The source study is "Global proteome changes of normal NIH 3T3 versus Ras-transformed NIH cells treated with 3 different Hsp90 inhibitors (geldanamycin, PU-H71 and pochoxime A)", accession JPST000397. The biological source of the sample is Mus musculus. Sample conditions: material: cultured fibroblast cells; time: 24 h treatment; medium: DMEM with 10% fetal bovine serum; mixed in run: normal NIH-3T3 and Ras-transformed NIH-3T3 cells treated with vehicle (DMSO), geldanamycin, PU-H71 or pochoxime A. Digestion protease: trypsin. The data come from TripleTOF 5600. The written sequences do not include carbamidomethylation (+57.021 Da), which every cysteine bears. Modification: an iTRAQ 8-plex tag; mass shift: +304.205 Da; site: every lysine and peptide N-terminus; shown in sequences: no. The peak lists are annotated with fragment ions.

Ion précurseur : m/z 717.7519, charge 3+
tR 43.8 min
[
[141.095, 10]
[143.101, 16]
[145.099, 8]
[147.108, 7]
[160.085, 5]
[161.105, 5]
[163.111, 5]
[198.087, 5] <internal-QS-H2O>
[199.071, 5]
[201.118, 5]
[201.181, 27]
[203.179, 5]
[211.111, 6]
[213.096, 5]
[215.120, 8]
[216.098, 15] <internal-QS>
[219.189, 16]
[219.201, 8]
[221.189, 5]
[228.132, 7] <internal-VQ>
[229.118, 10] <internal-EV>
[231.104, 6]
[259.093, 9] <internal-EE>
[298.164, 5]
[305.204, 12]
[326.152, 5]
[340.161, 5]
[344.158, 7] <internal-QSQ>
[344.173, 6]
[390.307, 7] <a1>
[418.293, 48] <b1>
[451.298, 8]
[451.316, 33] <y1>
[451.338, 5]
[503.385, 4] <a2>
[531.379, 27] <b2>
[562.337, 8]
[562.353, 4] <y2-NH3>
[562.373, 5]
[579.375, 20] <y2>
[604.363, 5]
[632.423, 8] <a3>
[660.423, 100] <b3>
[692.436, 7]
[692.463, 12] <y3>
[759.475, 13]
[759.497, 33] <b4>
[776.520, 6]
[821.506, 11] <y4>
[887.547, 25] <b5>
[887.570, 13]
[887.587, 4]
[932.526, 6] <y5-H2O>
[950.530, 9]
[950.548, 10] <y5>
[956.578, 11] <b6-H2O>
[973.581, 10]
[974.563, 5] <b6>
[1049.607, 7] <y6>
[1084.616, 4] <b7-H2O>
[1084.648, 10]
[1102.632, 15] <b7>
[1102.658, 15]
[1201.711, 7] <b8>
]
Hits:
1. LLEVQSQVEELQK [very strong, 99%]
Mods: only the fixed ones; Elemental formula: C81[13C]14H163N23[15N]2O30; Error: -3.2 ppm; Intensity explained: 60%; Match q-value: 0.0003; From protein: Protein Hook homolog 3 (Hook3, Q8BUK6); Residues: 517-529; Taxon: Mus musculus; Measured neutral mass: 2150.234 Da